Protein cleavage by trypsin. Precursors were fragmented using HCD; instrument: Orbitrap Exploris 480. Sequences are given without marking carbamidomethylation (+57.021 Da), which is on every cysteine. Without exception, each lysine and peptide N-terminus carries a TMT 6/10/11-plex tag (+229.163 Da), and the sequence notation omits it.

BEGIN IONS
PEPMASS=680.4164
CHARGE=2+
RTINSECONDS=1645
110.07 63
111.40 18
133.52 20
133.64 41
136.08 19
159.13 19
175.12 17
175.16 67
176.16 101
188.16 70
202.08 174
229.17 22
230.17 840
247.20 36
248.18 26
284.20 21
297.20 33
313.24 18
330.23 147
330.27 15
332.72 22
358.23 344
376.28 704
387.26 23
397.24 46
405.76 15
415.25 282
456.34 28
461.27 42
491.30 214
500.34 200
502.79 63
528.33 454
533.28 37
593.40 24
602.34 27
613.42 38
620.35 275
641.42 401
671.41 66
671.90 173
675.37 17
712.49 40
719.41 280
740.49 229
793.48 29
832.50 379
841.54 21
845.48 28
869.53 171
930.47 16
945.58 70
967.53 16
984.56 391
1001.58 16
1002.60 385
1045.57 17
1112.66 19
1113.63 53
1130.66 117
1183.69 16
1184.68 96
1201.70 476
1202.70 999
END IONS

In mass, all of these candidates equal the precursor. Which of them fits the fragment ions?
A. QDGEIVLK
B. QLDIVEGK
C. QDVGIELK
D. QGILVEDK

Answer D: QGILVEDK. Per candidate, the matched b and y ions number 4 for A, 4 for B, 4 for C and 14 for D.

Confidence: confident
Ion assignments:
230.17  cleaved tag
284.20  internal-GIL
330.23  a1
358.23  b1
376.28  y1
387.26  a2
397.24  b2-H2O
415.25  b2
491.30  y2
500.34  a3
528.33  b3
602.34  y3-H2O
613.42  a4
620.35  y3
641.42  b4
671.41  prec-H2O^2
671.90  prec-NH3^2
712.49  a5
719.41  y4
740.49  b5
832.50  y5
841.54  a6
869.53  b6
945.58  y6
967.53  b7-NH3
984.56  b7
1002.60  y7